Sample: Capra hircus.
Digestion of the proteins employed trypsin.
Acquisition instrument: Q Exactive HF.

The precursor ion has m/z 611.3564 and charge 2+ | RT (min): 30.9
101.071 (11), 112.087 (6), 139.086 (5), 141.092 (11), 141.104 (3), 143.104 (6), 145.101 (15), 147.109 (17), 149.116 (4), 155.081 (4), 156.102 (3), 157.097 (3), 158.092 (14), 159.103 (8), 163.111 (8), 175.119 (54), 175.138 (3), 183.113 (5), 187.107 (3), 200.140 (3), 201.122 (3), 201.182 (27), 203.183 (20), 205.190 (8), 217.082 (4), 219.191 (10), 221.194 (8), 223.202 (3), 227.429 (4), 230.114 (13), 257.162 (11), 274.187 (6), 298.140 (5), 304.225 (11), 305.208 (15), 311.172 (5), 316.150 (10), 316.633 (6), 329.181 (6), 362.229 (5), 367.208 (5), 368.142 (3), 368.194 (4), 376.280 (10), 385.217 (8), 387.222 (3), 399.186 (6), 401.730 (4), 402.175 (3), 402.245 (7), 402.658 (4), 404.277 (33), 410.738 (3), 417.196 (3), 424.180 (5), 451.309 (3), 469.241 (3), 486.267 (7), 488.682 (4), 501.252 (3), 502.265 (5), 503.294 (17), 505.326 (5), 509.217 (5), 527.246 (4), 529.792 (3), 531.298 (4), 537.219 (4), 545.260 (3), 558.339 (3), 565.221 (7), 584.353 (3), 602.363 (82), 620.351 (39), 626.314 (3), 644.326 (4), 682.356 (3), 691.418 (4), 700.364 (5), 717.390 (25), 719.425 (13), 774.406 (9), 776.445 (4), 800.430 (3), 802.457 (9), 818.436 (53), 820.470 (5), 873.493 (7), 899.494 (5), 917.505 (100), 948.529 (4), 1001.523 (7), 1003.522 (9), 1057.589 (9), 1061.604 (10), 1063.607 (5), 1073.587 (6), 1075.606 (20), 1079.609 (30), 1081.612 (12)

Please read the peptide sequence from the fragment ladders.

Converting the precursor at m/z 611.3564 (2+) to neutral mass gives 1220.698 Da.

y ions read from the C-terminal end; the starting point is water plus a proton (19.018):
y1 175.119: +156.101 = R
y2 274.187: +99.068 = V
y3 402.245: +128.058 = Q
y4 503.294: +101.049 = T
y5 602.363: +99.069 = V
y6 717.390: +115.027 = D
y7 818.436: +101.046 = T
The last y ion falls 403.27 short of MH+, which corresponds to V with the terminal +304.21

b fragments, read from the N-terminus, starting with one proton (1.007):
b1 404.277: +403.270 = V with the terminal +304.21
b2 505.326: +101.049 = T
b3 620.351: +115.025 = D
b4 719.425: +99.074 = V
b5 820.470: +101.045 = T
b6 948.529: +128.059 = Q
The last b ion falls 255.17 short of MH+ minus water, which corresponds to a gap that may be R + V (this step gives no order)

matched_peptide = (itraq8)-VTDVTQVR; calculated_mass = 1220.703 Da.

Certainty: 99%
Identified fragments: [(101.071, "immonium Q"), (112.087, "immonium R-NH3"), (158.092, "y(1)-NH3"), (175.119, "y(1)"), (183.113, "int(VT-H2O)"), (201.122, "int(VT)"), (217.082, "int(TD)"), (230.114, "int(TQ)"), (257.162, "y(2)-NH3"), (274.187, "y(2)"), (298.140, "int(TDV-H2O)"), (311.172, "int(VTQ-H2O)"), (316.150, "int(TDV)"), (329.181, "int(VTQ)"), (376.280, "a(1)"), (385.217, "y(3)-NH3"), (402.245, "y(3)"), (404.277, "b(1)"), (417.196, "int(TDVT)"), (486.267, "y(4)-NH3"), (503.294, "y(4)"), (505.326, "b(2)"), (584.353, "y(5)-H2O"), (602.363, "y(5)"), (620.351, "b(3)"), (700.364, "y(6)-NH3"), (717.390, "y(6)"), (719.425, "b(4)"), (800.430, "y(7)-H2O"), (802.457, "b(5)-H2O"), (818.436, "y(7)"), (820.470, "b(5)"), (948.529, "b(6)")]